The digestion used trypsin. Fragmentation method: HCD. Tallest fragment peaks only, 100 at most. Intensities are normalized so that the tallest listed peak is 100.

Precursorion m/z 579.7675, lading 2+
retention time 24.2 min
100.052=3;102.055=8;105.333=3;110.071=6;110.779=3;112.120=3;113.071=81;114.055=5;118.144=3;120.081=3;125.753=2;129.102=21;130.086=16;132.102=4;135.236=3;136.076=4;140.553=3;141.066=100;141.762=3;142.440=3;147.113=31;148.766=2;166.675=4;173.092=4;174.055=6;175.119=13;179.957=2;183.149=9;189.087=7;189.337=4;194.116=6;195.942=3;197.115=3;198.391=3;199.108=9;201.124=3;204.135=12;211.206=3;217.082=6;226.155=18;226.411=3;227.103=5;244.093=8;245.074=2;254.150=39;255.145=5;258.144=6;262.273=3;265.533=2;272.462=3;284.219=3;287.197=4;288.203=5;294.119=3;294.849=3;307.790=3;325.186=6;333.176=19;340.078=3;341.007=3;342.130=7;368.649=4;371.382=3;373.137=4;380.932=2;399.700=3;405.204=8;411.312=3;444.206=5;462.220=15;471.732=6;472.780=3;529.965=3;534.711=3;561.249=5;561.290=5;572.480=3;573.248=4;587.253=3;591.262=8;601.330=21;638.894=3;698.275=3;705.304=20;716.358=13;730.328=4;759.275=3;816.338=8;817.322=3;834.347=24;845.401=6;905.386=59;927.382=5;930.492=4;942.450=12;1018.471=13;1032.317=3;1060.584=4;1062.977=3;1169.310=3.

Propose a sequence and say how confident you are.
{"[Carbamyl]-PLAENEEGEK": 0.99}

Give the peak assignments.
y1: 147.113
y3: 333.176
y4: 462.220
y5: 591.262
y6: 705.304
y7: 834.347
y8: 905.386
y9: 1018.471
b1: 141.066
b2: 254.150
b3: 325.186
y1-H2O: 129.102
y1-NH3: 130.086
y2-H2O: 258.144
y4-H2O: 444.206
y5-H2O: 573.248
y7-H2O: 816.338
y7-NH3: 817.322
a1: 113.071
a2: 226.155
int(EN): 244.093
int(ENE): 373.137
immonium E: 102.055

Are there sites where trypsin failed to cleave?
Zero.